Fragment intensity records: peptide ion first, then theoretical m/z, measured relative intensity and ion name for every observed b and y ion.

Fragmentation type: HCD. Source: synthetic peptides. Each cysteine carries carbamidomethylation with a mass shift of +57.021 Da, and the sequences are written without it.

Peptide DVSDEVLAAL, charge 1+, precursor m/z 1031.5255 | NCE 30
(215.103 0.14) b2, (302.135 0.13) b3, (417.162 0.16) b4, (546.204 1.00) b5
(645.273 0.61) b6, (758.357 0.32) b7, (829.394 0.13) b8, (900.431 0.07) b9

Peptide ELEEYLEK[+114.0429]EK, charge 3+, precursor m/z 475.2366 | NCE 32
(147.113 0.12) y1, (243.134 0.21) b2, (259.650 0.02) y3(2+), (276.155 0.21) y2
(324.172 0.01) y4(2+), (372.177 0.27) b3, (380.714 0.10) y5(2+), (462.245 0.06) y6(2+)
(501.219 0.19) b4, (518.293 0.76) y3, (647.336 1.00) y4, (664.282 0.06) b5
(760.420 0.38) y5, (777.367 0.02) b6, (923.483 0.12) y6, (1052.526 0.01) y7

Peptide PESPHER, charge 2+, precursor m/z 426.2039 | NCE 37
(175.119 0.56) y1, (227.103 0.55) b2, (269.640 0.16) y4(2+), (304.162 0.14) y2
(313.156 0.04) y5(2+), (314.135 0.10) b3, (441.220 0.19) y3, (538.273 0.68) y4
(625.305 1.00) y5, (754.348 0.75) y6

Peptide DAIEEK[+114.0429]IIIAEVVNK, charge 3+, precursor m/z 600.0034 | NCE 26
(147.113 0.18) y1, (187.071 0.11) b2, (261.156 0.19) y2, (300.155 0.19) b3
(360.224 0.16) y3, (386.732 0.17) y7(2+), (429.198 0.07) b4, (459.293 0.22) y4
(513.777 0.10) b8(2+), (570.319 0.16) b9(2+), (588.335 0.52) y5, (605.838 0.10) b10(2+)
(659.372 1.00) y6, (670.359 0.07) b11(2+), (685.406 0.09) y11(2+), (749.927 0.24) y12(2+)
(769.427 0.09) b13(2+), (772.456 0.96) y7, (800.378 0.21) b6, (806.469 0.19) y13(2+)
(885.540 0.28) y8, (913.463 0.69) b7, (1026.547 0.55) b8

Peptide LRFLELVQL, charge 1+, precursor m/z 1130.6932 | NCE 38
(270.192 0.23) b2, (659.388 0.35) b5, (772.472 0.09) b6, (871.540 0.08) b7
(999.599 0.10) b8, (1017.609 1.00) y8

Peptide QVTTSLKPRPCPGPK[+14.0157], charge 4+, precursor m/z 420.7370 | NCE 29
(161.128 0.02) y1, (258.181 0.03) y2, (315.203 0.02) y3, (412.255 0.06) y4
(417.573 0.17) y11(3+), (451.255 0.29) y12(3+), (461.750 1.00) y8(2+), (484.938 0.51) y13(3+)
(507.273 0.02) b14(3+), (517.961 0.02) y14(3+), (525.797 0.29) y9(2+), (582.340 0.23) y10(2+)
(625.856 0.57) y11(2+), (669.339 0.06) y6, (676.379 0.20) y12(2+), (726.903 0.08) y13(2+)
(922.493 0.04) y8

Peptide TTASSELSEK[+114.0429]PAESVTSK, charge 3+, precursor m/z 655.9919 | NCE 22
(203.103 0.28) b2, (234.145 0.01) y2, (274.140 0.02) b3, (335.193 0.02) y3
(361.172 0.02) b4, (409.716 0.15) y8(2+), (521.293 0.03) y5, (530.785 0.09) y9(2+)
(574.775 0.07) b10(2+), (577.246 0.01) b6, (595.307 0.03) y10(2+), (638.823 0.08) y11(2+)
(690.330 0.02) b7, (695.365 0.06) y12(2+), (721.373 0.03) y7, (759.886 0.04) y13(2+)
(803.402 0.11) y14(2+), (818.425 0.40) y8, (846.918 0.28) y15(2+), (882.437 1.00) y16(2+)
(906.405 0.02) b9, (932.960 0.08) y17(2+), (1060.563 0.03) y9, (1148.543 0.03) b10
(1189.606 0.01) y10, (1276.638 0.02) y11

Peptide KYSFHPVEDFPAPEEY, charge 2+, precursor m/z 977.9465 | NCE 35
(182.081 0.27) y1, (292.166 0.02) b2, (311.124 0.13) y2, (379.198 0.01) b3
(440.166 0.05) y3, (494.748 0.01) b8(2+), (526.266 0.04) b4, (537.219 1.00) y4
(552.261 0.14) b9(2+), (608.256 0.08) y5, (625.796 0.09) b10(2+), (663.325 0.62) b5
(674.322 0.08) b11(2+), (705.309 0.16) y6, (709.841 0.08) b12(2+), (758.367 0.02) b13(2+)
(760.378 0.06) b6, (822.888 0.02) b14(2+), (852.377 0.04) y7, (859.446 0.10) b7
(887.410 0.02) b15(2+), (988.489 0.07) b8, (1103.516 0.19) b9, (1250.584 0.21) b10
(1347.637 0.04) b11, (1418.674 0.23) b12